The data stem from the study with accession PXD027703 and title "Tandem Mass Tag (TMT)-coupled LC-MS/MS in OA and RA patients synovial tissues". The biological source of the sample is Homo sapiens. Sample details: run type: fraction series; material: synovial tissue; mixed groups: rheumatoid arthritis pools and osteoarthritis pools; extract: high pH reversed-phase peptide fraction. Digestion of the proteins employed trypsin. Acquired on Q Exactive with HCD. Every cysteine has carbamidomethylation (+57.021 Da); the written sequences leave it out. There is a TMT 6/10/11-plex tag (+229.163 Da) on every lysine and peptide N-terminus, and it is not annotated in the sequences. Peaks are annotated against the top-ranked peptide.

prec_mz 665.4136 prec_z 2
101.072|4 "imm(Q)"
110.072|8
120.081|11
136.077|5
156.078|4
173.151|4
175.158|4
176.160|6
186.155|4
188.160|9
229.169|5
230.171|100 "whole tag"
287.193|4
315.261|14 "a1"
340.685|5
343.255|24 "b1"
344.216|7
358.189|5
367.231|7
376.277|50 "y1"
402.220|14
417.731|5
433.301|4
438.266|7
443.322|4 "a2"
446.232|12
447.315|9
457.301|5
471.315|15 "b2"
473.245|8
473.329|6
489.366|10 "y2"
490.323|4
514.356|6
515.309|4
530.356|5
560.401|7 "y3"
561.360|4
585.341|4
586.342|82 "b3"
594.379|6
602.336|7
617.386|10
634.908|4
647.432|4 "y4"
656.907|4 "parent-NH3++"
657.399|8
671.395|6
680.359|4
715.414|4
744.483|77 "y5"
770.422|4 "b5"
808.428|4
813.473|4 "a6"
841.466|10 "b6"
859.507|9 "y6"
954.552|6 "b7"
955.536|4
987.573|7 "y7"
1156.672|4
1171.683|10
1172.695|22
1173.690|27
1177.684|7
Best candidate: LQDPSAIK (99%)
Mods: only the fixed ones | Elemental formula: C54[13C]8H106N12[15N]2O17 | Monoisotopic mass: 1328.8069 Da | Backbone bonds with an ion: 7 of 7 | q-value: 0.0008 | Source protein: Tumor necrosis factor alpha-induced protein 2 (TNFAIP2, Q03169) | Residues: 587-594 | Organism: Homo sapiens | Observed mass: 1328.813 Da